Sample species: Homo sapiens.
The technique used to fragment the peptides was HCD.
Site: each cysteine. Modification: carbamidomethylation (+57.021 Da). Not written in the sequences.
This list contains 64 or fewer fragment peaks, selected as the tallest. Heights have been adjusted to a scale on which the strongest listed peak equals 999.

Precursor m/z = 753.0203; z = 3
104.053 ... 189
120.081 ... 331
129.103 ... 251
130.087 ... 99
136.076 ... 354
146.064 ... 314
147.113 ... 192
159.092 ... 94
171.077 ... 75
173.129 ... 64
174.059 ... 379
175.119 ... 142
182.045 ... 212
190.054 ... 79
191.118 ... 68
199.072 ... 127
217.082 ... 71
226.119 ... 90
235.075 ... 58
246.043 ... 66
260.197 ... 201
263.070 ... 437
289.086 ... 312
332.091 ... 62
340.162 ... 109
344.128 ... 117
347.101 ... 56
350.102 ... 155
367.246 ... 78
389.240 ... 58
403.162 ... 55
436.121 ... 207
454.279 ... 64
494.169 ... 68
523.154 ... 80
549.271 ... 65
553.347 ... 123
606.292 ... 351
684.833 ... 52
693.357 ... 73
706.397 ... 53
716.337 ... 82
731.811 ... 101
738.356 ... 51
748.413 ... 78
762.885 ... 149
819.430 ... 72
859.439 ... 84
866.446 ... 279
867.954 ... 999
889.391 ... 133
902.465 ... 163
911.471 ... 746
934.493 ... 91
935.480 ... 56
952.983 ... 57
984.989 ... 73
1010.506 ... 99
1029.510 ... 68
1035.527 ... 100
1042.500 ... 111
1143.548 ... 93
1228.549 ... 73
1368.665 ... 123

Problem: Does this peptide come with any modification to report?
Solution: Yes, modified as follows: acetylation on the N-terminus and oxidation on M3.

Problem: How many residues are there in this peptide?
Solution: A total of 18 residues.

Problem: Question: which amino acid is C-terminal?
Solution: Lysine, symbol K.

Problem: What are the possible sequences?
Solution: [Acetyl]-MDM[Oxidation]SPLRPQNYLFGCELK
P(correct): 0.99

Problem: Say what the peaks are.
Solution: immonium M 104.05; immonium F 120.08; y1-H2O 129.10; y1-NH3 130.09; immonium Y 136.08; a1 146.06; y1 147.11; b1 174.06; internal PQ 226.12; internal M[Oxidation]S 235.08; y2 260.20; internal DM[Oxidation] 263.07; b2 289.09; internal DM[Oxidation]S-H2O 332.09; internal PQN 340.16; internal GCE 347.10; internal DM[Oxidation]S 350.10; internal PLR 367.25; y3 389.24; internal CEL 403.16; b3 436.12; internal SPLR 454.28; internal FGCE 494.17; b4 523.15; y4 549.27; y5 606.29; y11++ 684.83; internal PLRPQN 706.40; y12++ 762.89; y13++ 819.43; y14-NH3++ 859.44; y7 866.45; y14++ 867.95; b7 889.39; y15-H2O++ 902.47; y15++ 911.47; y16-CH4SO++ 952.98; y16++ 984.99; y17-CH4SO++ 1010.51; y8 1029.51; y17++ 1042.50; y9 1143.55; b10 1228.55; y11 1368.67

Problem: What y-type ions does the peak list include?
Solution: y1, y2, y3, y4, y5, y7, y8, y9, y11, y12, y13, y14, y15, y16 and y17.

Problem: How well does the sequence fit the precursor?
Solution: Against the calculated m/z of 753.0199, the error is +0.6 ppm.

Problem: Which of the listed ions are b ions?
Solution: b1, b2, b3, b4, b7 and b10.